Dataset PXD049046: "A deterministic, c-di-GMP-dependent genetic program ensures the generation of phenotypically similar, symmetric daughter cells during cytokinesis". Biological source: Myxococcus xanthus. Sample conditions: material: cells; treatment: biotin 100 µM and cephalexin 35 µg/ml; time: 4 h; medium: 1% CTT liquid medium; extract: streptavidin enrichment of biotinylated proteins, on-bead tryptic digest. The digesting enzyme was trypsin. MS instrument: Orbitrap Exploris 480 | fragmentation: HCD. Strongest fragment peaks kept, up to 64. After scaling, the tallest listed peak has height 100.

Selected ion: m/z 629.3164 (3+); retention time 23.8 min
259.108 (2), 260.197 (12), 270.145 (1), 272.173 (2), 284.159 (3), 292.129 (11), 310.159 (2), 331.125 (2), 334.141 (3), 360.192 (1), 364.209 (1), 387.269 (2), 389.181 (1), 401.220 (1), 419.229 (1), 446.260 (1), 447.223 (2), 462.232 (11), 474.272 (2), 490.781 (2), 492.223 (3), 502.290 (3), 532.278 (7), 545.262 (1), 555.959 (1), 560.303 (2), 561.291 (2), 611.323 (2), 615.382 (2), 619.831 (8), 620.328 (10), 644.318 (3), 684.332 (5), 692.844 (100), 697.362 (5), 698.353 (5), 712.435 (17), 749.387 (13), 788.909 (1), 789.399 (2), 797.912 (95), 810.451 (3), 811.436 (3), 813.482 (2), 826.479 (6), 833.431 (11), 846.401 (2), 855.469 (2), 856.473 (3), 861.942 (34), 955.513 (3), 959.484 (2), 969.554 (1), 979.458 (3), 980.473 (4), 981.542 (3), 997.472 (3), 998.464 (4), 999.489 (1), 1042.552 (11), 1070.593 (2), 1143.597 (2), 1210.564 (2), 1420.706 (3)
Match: YGAPLPGRDIK(+226.08)AMDR (probable, 85%) / none of these (outside chance, 15%)
Modifications: biotinylation on K11 | Molecular formula: C82H132N24O23S2 | Error: -3.4 ppm | Cleavages seen: 9 of 14 | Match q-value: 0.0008 | Stretches of unproven order: G7-D9, A12-R15
Peak labels: b(3) (292.129), b(4) (389.181), y(4) (492.223), y(12)^3+ (532.278), y(13)^3+ (555.959), y(9)^2+ (644.318), y(10)-NH3^2+ (684.332), y(10)^2+ (692.844), y(11)^2+ (749.387), y(12)-H2O^2+ (788.909), y(12)-NH3^2+ (789.399), y(12)^2+ (797.912), y(13)^2+ (833.431), y(5) (846.401), y(14)^2+ (861.942), y(6) (959.484)